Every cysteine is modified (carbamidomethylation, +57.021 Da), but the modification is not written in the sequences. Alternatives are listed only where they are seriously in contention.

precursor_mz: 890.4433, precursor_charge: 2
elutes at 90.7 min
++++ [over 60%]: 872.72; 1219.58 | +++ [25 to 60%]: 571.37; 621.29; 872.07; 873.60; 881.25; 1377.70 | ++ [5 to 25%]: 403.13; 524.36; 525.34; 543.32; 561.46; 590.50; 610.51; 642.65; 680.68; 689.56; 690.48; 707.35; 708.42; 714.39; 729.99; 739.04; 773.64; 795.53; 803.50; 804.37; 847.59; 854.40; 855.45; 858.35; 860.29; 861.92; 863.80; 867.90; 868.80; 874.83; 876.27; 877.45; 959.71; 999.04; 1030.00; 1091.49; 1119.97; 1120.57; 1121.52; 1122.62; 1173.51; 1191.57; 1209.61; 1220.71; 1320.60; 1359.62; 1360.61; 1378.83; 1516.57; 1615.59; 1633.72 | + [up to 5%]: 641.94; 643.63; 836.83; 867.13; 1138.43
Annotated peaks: y5+ = 571.37, y7+ +MA = 773.64, y8+ +W = 959.71, y9+ +Y = 1122.62, y10+ +P = 1219.58, y10++ = 610.51, y11+ +T = 1320.60, y12+ +G = 1377.70, y12++ = 689.56, y13++ +V = 739.04, b4+ = 403.13, b6+ +GT = 561.46, b10+ = 1138.43, b11+ +A = 1209.61, b15+ = 1633.72, y12-H2O+ = 1359.62, y14-H2O++ = 795.53, b6-H2O+ = 543.32, b8-H2O+ = 803.50, b10-H2O+ = 1120.57, b11-H2O+ = 1191.57, b14-H2O+ = 1516.57, b15-H2O+ = 1615.59, b10-H2O+ 13C = 1121.52, y10+ 13C = 1220.71, y12+ 13C = 1378.83
ID: ATMVGTPYWMAPEVVK (confident, 99%)
Molecular formula: C82H126N18O22S2; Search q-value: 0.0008; Protein: Serine/threonine-protein kinase CLA4 (CLA4, P48562); Protein's organism: Saccharomyces cerevisiae; Measured neutral mass: 1778.872 Da

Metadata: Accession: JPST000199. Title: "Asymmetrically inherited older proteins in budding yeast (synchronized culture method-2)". The sample was sourced from Saccharomyces cerevisiae. Recorded for this sample: run type: fraction series; material: daughter cells; time: one synchronized cell cycle from virgin G1 cells; fraction: 11. Cleavage enzyme: trypsin. The instrument in this experiment was LTQ Orbitrap. The fragment scans are low resolution (about ±0.5 m/z).